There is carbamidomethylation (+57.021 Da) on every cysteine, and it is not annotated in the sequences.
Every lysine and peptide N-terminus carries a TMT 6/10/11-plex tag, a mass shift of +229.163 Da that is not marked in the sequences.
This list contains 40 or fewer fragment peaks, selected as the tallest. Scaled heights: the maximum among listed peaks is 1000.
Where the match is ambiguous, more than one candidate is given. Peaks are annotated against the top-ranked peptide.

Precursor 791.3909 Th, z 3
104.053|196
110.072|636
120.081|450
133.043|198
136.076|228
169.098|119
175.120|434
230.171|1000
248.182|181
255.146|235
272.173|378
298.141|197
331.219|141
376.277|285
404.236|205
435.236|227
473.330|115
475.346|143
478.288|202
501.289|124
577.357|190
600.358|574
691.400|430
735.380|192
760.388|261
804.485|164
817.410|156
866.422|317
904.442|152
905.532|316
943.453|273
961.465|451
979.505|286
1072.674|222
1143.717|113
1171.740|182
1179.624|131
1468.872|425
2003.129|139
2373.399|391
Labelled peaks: 175.120 is y1 +R, 272.173 is y2 +P, 435.236 is y3 +Y, 735.380 is y6 +NSV, 866.422 is y7 +M, 979.505 is y8 +L, 1179.624 is y10 +SL, 404.236 is b2 +SS, 501.289 is b3 +P, 600.358 is b4 +V, 760.388 is b5 +C, 817.410 is b6 +G, 904.442 is b7 +S, 961.465 is b8 +G, 255.146 is y2-NH3, 943.453 is b8-H2O, 104.053 is immonium M, 133.043 is immonium C(cam), 136.076 is immonium Y, 230.171 is whole tag
Candidate peptides:
  SSPVCGSGMTSLLMNSVYPR, 99%
Modified residues: only the fixed ones; Monoisotopic mass: 2371.1537 Da; Precursor mass error: -1.2 ppm; Intensity explained: 54%; Backbone bonds with an ion: 14 of 19; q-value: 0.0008; Precursor neutral mass: 2371.151 Da; Residues whose order the peaks leave open: S1-S2, M9-T10, S11-L12, N15-V17

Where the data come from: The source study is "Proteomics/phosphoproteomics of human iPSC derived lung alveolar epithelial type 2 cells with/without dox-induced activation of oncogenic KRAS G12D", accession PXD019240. Organism: Homo sapiens. The sample was digested using trypsin. Measured on Q Exactive HF-X. Fragments with a clear isotope pattern were recalculated as singly charged ions.